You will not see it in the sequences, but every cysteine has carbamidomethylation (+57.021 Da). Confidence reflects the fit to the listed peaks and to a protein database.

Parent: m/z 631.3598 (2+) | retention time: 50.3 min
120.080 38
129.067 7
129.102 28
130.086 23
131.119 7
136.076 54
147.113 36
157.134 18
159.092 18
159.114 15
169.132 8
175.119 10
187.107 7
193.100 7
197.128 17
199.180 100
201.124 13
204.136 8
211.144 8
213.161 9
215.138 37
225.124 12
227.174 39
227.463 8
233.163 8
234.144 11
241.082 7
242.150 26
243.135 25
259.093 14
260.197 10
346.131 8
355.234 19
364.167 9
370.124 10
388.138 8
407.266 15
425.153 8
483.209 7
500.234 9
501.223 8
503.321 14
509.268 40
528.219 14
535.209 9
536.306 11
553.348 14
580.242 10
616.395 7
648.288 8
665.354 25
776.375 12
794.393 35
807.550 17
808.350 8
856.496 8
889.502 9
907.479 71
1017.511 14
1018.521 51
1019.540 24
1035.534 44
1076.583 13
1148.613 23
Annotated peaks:
y1 +K 147.11
y2 +I 260.20
y3 +F 407.27
y4 +E 536.31
y5 +E 665.35
y6 +E 794.39
y7 +L 907.48
y8 +Q 1035.53
y9 +L 1148.61
b2 +IL 227.17
b3 +Q 355.23
y1-H2O 129.10
y1-NH3 130.09
y6-H2O 776.38
y8-NH3 1018.52
y8-H2O²⁺ 509.27
a2 199.18
internal LE-CO 215.14
internal LE-H2O 225.12
internal EE-H2O 241.08
internal LQ 242.15
internal LE 243.14
internal EE 259.09
internal EEE-H2O 370.12
internal EEE 388.14
internal QLEE 500.23
internal LEEE 501.22
imm. F 120.08
Matches:
#1 ILQLEEEFIK (firm, 99%)
Molecular formula: C59H96N12O18
Calculated monoisotopic mass: 1260.6966 Da
Precursor error: +6.7 ppm
Neutral mass: 1260.705 Da

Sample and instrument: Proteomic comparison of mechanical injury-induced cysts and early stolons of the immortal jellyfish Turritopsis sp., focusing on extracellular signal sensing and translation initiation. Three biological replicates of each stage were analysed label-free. Protease for the digest: trypsin. These are HCD spectra acquired on LTQ Orbitrap.